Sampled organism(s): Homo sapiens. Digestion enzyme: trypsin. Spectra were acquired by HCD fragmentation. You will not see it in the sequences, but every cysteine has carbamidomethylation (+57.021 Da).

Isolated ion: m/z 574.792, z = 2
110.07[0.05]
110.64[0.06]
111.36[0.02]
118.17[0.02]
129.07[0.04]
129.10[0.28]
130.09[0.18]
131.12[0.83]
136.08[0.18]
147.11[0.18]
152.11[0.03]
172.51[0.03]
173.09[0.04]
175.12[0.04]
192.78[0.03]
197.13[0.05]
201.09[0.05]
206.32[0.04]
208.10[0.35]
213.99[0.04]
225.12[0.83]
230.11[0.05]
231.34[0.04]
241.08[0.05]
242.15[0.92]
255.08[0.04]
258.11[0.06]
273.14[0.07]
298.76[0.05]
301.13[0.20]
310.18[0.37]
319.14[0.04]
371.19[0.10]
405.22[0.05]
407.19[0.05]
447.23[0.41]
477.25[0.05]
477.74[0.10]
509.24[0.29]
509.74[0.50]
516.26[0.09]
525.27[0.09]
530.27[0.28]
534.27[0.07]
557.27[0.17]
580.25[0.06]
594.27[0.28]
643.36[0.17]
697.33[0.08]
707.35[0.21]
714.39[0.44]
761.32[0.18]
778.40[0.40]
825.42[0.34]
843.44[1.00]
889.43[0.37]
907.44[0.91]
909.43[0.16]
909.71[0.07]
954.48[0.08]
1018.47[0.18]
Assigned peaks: 147.11 [y1 +K] | 310.18 [y2 +Y] | 447.23 [y3 +H] | 594.27 [y4 +M[Oxidation]] | 707.35 [y5 +L] | 778.40 [y6 +A] | 907.44 [y7 +E] | 242.15 [b2 +LQ] | 371.19 [b3 +E] | 129.10 [y1-H2O] | 130.09 [y1-NH3] | 530.27 [y4-CH4SO] | 643.36 [y5-CH4SO] | 714.39 [y6-CH4SO] | 843.44 [y7-CH4SO] | 889.43 [y7-H2O] | 1018.47 [y8-NH3] | 509.24 [y8-H2O++] | 509.74 [y8-NH3++] | 225.12 [b2-NH3] | 173.09 [internal-EA-CO] | 201.09 [internal-EA] | 230.11 [internal-QE-CO] | 258.11 [internal-QE] | 273.14 [internal-HY-CO] | 301.13 [internal-HY] | 110.07 [imm H] | 136.08 [imm Y]
Possible sequences: {"LQEALM[Oxidation]HYK": "high, 99%"}
Elemental formula: C51H81N13O15S
Backbone bonds with an ion: 7 of 8
Protein: UDP-N-acetylglucosamine--peptide N-acetylglucosaminyltransferase 110 kDa subunit (OGT, O15294)
Protein's organism: Homo sapiens
Precursor neutral mass: 1147.569 Da
Order taken from the database: L1-Q2